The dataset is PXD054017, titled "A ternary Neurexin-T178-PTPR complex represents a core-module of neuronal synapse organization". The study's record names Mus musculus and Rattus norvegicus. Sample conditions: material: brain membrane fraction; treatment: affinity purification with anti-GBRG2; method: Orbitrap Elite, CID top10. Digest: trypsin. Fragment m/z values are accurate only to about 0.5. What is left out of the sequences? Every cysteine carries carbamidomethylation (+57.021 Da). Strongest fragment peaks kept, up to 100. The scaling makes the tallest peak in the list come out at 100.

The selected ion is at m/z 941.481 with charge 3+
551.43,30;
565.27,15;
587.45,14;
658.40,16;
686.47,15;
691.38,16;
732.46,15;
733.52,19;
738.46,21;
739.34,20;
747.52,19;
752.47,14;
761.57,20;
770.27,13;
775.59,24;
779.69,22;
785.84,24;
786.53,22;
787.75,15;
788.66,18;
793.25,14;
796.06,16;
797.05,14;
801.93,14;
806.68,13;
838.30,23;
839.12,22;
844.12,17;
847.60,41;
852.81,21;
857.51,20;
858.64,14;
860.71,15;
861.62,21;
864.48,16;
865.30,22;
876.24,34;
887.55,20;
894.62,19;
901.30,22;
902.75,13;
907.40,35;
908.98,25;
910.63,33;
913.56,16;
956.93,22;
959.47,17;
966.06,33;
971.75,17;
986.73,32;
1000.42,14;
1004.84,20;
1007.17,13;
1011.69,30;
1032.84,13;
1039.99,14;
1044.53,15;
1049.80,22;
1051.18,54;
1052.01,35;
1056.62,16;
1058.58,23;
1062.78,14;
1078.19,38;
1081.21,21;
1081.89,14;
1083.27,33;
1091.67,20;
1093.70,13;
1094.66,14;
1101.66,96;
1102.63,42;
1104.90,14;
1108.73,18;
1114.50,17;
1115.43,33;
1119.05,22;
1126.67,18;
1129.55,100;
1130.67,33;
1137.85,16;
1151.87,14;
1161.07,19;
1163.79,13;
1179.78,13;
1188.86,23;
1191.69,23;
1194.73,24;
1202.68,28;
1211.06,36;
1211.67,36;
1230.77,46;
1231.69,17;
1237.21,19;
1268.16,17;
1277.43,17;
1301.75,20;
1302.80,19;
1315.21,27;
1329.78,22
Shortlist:
1. NSSLPSEQHGDDLIVT[+27.9949]PFAQVLASLR (unlikely)
Explained peaks: 658.40 is y6, 747.52 is b14++, 786.53 is y7, 857.51 is y8, 858.64 is y8 M+1, 861.62 is b16++, 1083.27 is b20++, 1101.66 is y10, 1102.63 is y10 M+1, 1119.05 is y20++, 1211.06 is y22++, 1230.77 is y11, 1231.69 is y11 M+1, 1268.16 is b24++ or y23++, 1329.78 is y12